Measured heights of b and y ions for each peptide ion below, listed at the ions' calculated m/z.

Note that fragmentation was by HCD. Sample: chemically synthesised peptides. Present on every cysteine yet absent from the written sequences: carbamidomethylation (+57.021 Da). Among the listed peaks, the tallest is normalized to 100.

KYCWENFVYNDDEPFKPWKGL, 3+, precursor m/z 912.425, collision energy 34
132.102 7 y1+
189.123 12 y2+
292.166 12 b2+
317.218 76 y3+
364.726 3 y6++
384.163 3 b5++
441.184 7 b6++
452.196 17 b3+
486.787 27 y8++
503.298 14 y4+
514.718 14 b7++
600.350 100 y5+
638.276 12 b4+
666.335 2 y11++
723.357 3 y12++
728.445 29 y6+
767.318 19 b5+
875.514 10 y7+
881.361 49 b6+
882.354 22 b13++
972.567 39 y8+
1028.429 46 b7+
1127.498 37 b8+
1216.636 5 y10+
1290.561 7 b9+
1331.663 3 y11+
1445.706 5 y12+

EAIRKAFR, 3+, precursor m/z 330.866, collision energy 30
175.119 78 y1+
197.116 2 y3++
201.087 3 b2+
322.187 84 y2+
339.214 100 y5++
393.224 79 y3+
395.756 87 y6++
431.275 64 y7++
521.319 31 y4+

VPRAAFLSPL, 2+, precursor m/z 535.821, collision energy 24
229.155 100 y2+
316.187 16 y3+
421.748 2 b8++
470.274 5 b9++
495.304 1 b5+
642.372 2 b6+
755.456 16 b7+
842.488 70 b8+

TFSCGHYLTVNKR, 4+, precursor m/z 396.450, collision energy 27
175.119 75 y1+
249.123 27 b2+
258.666 12 y4++
303.214 18 y2+
309.190 13 y5++
365.732 8 y6++
416.549 37 y10+++
417.257 85 y3+
445.559 100 y11+++
447.264 15 y7++
494.582 17 y12+++
515.793 37 y8++
516.325 57 y4+
544.304 90 y9++
617.373 87 y5+
624.319 80 y10++
667.835 88 y11++
730.457 42 y6+
893.520 37 y7+

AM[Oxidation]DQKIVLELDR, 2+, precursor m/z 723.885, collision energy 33
175.119 42 y1+
219.080 20 b2+
290.146 7 y2+
334.107 15 b3+
403.230 21 y3+
462.165 10 b4+
493.306 5 y8++
532.273 26 y4+
557.335 7 y9++
590.260 4 b5+
614.848 8 y10++
645.357 46 y5+
688.366 6 y11++
703.344 10 b6+
744.425 95 y6+
802.413 4 b7+
857.509 100 y7+
915.497 2 b8+
985.604 37 y8+
1113.663 13 y9+
1228.690 19 y10+

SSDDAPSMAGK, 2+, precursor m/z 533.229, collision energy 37
147.113 6 y1+
175.071 30 b2+
204.134 17 y2+
275.171 31 y3+
290.098 7 b3+
295.652 7 y6++
405.125 8 b4+
406.212 18 y4+
476.162 2 b5+
493.244 16 y5+
590.297 100 y6+
661.334 33 y7+
776.361 20 y8+
891.388 25 y9+
978.420 4 y10+

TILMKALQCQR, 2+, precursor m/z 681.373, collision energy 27
175.119 12 y1+
215.139 55 b2+
303.178 4 y2+
328.223 67 b3+
452.245 24 y7++
459.264 11 b4+
463.208 16 y3+
517.765 29 y8++
574.307 99 y9++
587.359 3 b5+
591.267 27 y4+
630.849 8 y10++
658.396 20 b6+
704.351 44 y5+
771.480 9 b7+
775.388 100 y6+
899.538 5 b8+
903.483 61 y7+
1034.523 40 y8+
1059.569 2 b9+
1147.607 33 y9+

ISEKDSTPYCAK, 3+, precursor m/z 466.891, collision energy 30
147.113 10 y1+
201.123 25 b2+
218.150 10 y2+
319.652 43 y5++
378.181 31 y3+
535.253 18 y9++
541.244 30 y4+
573.288 4 b5+
591.261 3 b10++
599.774 3 y10++
638.297 100 y5+
643.290 30 y11++
660.320 8 b6+
739.344 5 y6+
761.368 5 b7+
826.376 10 y7+
941.403 18 y8+
1069.498 5 y9+